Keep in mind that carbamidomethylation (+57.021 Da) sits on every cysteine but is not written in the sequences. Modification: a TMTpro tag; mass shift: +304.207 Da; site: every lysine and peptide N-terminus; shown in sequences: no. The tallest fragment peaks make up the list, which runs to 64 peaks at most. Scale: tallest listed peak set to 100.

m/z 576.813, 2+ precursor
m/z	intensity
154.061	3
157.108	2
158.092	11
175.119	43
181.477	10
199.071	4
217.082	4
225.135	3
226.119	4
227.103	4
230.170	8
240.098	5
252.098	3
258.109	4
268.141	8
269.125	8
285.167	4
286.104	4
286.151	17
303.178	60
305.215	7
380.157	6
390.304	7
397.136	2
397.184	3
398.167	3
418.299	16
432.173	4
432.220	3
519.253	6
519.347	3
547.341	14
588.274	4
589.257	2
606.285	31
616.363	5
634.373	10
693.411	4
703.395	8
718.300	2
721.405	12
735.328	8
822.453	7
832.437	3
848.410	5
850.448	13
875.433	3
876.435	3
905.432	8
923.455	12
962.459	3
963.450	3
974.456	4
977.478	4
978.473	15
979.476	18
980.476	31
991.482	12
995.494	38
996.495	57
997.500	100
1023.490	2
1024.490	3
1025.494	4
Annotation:
y1 175.119
y2 303.178
y3 432.220
y4 519.253
y5 606.285
y6 735.328
b1 418.299
b2 547.341
b3 634.373
b4 721.405
b5 850.448
y1-18 157.108
y1-17 158.092
y2-18 285.167
y2-17 286.151
y5-18 588.274
y5-17 589.257
y6-17 718.300
b3-18 616.363
b4-18 703.395
b5-18 832.437
a1 390.304
a2 519.347
a4 693.411
a5 822.453
internal SSEQ 432.173
cleaved tag 305.215
Hits:
1. LESSEQR - 0.99
PTMs: only the fixed ones; Chemical formula: C41[13C]7H82N12[15N]2O18; Monoisotopic mass: 1151.6107 Da; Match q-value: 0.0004; Observed mass: 1151.611 Da; Order not shown by the fragments: none

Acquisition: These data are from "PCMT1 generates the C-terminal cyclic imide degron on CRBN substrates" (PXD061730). The study covers Homo sapiens and Mus musculus. Experimental condition: run type: fraction series; material: hippocampus; tmt channels: wild type and Crbn knockout mice (4 each); fraction: 7. Protease: trypsin. MS instrument: Orbitrap Eclipse | fragmentation: HCD.